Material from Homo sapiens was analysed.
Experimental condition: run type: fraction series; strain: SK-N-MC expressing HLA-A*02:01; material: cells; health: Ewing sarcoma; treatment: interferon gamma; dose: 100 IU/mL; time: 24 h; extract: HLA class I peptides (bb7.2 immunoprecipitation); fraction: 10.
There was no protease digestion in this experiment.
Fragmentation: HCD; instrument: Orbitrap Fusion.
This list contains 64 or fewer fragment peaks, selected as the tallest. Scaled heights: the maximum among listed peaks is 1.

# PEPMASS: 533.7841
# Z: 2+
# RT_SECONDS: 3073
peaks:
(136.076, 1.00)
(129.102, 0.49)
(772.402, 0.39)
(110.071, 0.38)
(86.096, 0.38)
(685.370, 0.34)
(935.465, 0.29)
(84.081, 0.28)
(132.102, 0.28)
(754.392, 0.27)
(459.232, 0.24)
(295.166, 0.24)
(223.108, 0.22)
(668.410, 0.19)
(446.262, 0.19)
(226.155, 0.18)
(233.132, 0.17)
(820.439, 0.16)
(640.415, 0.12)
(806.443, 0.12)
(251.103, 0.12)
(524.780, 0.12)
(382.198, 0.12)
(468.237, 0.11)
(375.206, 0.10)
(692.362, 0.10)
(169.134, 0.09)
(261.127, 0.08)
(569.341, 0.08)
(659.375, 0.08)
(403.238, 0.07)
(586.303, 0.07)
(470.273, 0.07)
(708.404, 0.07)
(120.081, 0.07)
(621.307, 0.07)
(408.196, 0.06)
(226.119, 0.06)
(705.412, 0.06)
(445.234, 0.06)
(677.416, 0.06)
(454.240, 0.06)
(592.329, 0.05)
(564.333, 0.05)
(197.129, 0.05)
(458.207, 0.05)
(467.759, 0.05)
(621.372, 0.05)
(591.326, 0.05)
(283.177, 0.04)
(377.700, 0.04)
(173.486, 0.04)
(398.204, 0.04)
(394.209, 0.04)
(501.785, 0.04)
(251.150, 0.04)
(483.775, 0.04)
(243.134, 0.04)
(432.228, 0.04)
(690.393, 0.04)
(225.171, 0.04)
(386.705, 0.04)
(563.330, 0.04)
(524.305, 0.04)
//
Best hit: KVM(ox)GPGVSYL
ID confidence: confident
Other candidates: none
PTMs: oxidation on M3
Formula: C48H79N11O14S
Monoisotopic mass: 1065.5529 Da
Backbone bonds with an ion: 6 of 9
Protein match: SHC-transforming protein 1 (SHC1, P29353)
Organism: Homo sapiens
Residues the ladder does not order: K1-M3, P5-G6
Peak annotations:
mz,ion
132.102,y1
295.166,y2
382.198,y3
692.362,y7
375.206,b3
432.228,b4
586.303,b6
685.370,b7
772.402,b8
386.705,b8^2+
935.465,b9
468.237,b9^2+
621.372,b7-64
708.404,b8-64
754.392,b8-18
377.700,b8-18^2+
459.232,b9-18^2+
501.785,prec-64^2+
524.780,prec-18^2+
223.108,SY-28 internal
251.103,SY internal
84.081,immonium K-17
86.096,immonium L/I
136.076,immonium Y
Likely also present: M(ox)LFGGVPKTT, 2+, precursor 533.78. Ions: b2 261.127, b3 408.196, y4 446.262, b6 621.307, y7 659.375, y8 806.443